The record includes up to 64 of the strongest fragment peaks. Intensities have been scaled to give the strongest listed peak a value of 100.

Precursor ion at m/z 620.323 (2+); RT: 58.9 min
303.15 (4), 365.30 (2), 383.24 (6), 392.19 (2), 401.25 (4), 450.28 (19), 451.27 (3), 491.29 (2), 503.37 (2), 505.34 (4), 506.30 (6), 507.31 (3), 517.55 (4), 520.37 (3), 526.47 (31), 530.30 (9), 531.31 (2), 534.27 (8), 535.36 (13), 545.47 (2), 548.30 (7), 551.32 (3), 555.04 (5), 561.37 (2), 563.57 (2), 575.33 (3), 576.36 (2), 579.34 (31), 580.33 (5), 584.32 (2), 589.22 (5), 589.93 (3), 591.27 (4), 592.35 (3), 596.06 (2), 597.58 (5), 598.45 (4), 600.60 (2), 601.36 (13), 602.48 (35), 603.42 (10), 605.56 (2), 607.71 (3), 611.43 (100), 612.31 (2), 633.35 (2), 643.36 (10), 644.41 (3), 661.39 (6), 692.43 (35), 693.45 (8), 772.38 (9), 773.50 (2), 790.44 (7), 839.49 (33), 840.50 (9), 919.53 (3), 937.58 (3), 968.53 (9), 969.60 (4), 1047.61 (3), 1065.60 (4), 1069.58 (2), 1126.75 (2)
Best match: LGTEFLEFQR
Confidence: 0.99
Next best: none close
Modifications: none | Calculated monoisotopic mass: 1238.6295 Da | Matched intensity: 72% | Backbone bonds with an ion: 8 of 9 | Organism: Haloferax volcanii
Fragment matches: [(303.15, "y2"), (450.28, "y3"), (579.34, "y4"), (692.43, "y5"), (839.49, "y6"), (968.53, "y7"), (1069.58, "y8"), (535.36, "y8^2"), (401.25, "b4"), (548.30, "b5"), (661.39, "b6"), (790.44, "b7"), (937.58, "b8"), (1065.60, "b9"), (561.37, "y4-H2O"), (526.47, "y8-H2O^2"), (383.24, "b4-H2O"), (530.30, "b5-H2O"), (643.36, "b6-H2O"), (772.38, "b7-H2O"), (919.53, "b8-H2O"), (1047.61, "b9-H2O"), (633.35, "a6"), (611.43, "prec-H2O^2"), (451.27, "y3 M+1"), (531.31, "b5-H2O M+1"), (580.33, "y4 M+1"), (644.41, "b6-H2O M+1"), (693.45, "y5 M+1"), (773.50, "b7-H2O M+1"), (840.50, "y6 M+1"), (969.60, "y7 M+1")]

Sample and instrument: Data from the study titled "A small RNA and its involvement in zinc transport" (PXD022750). Sample source (organism): Haloferax volcanii. Sample details: strain: H66; genotype: wild type; material: cells; extract: cytosolic fraction; medium: Hv-Ca medium with uracil; time: exponential phase (OD650 0.6-0.74). Digestion protease: trypsin. How were the spectra acquired? On LTQ Orbitrap Velos, using CID. Fragment m/z values are accurate only to about 0.5.